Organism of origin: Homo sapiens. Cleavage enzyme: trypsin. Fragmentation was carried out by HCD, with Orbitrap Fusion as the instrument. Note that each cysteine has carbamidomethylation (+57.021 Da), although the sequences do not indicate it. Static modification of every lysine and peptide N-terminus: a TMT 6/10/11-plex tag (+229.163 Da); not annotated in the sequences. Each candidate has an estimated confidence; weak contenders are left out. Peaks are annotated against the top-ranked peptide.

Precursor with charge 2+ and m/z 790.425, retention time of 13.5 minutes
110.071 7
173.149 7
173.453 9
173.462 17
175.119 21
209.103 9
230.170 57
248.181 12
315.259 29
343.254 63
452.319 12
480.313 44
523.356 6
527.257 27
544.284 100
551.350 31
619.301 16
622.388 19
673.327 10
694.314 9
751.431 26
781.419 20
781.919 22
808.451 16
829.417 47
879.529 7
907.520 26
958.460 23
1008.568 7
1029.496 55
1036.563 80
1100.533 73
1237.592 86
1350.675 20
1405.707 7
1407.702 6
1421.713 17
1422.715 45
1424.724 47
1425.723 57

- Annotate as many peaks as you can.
  110.071: immonium H | 175.119: y1 | 209.103: int HA | 230.170: intact tag | 315.259: a1 | 343.254: b1 | 452.319: a2 | 480.313: b2 | 523.356: a3 | 527.257: y5-NH3 | 544.284: y5 | 551.350: b3 | 619.301: y12^2 | 622.388: b4 | 673.327: y6 | 751.431: b5 | 781.419: precursor-H2O^2 | 781.919: precursor-H2O^2 M+1 | 808.451: b6 | 829.417: y8 | 879.529: a7 | 907.520: b7 | 958.460: y9 | 1008.568: a8 | 1029.496: y10 | 1036.563: b8 | 1100.533: y11 | 1237.592: y12

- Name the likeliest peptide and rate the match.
  LHAAEGVEPGSQR
Confidence in the match: 0.99

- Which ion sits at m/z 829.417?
  The identity of the m/z 829.417 peak is y8: the last 8 residues (GVEPGSQR), charge 1+.

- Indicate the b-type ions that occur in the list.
  b1, b2, b3, b4, b5, b6, b7 and b8.